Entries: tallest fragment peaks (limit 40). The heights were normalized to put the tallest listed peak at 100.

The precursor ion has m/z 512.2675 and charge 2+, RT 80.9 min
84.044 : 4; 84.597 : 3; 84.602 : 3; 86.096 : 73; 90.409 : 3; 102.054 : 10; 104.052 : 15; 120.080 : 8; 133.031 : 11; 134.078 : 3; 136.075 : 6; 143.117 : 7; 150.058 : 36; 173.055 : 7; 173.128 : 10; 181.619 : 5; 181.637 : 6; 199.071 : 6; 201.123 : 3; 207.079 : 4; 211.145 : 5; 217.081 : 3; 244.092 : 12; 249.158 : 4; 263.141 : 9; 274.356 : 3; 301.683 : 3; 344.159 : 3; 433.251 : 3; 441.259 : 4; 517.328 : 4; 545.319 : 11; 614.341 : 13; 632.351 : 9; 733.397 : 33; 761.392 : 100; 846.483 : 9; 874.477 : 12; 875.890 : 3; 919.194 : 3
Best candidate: RFAGLSEIM
Certainty: near certain
Molecular formula: C45H74N12O13S | Matched intensity: 77% | From protein: Large ribosomal subunit protein bL31c (RPL31, Q9FWS4) | Organism: Arabidopsis thaliana | Peptide ends: one end was not made by the enzyme | Residues whose order the peaks leave open: R1-L5
What each peak is:
150.06 → y1
263.14 → y2
545.32 → b5
632.35 → b6
761.39 → b7
874.48 → b8
614.34 → b6-H2O
733.40 → a7
846.48 → a8
173.13 → internal LS-CO
199.07 → internal SE-H2O
201.12 → internal LS
217.08 → internal SE
84.04 → E-H2O immonium
86.10 → L/I immonium
102.05 → E immonium
104.05 → M immonium
120.08 → F immonium

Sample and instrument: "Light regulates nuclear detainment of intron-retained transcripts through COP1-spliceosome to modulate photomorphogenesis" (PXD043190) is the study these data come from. The sample was sourced from Arabidopsis thaliana. The sample: genotype: DCS2 overexpression (YFP tag); treatment: immunoprecipitation bait DCS2 (YFP tag). Protein digestion was performed with trypsin. The spectra come from Orbitrap Fusion, and fragmentation was by HCD.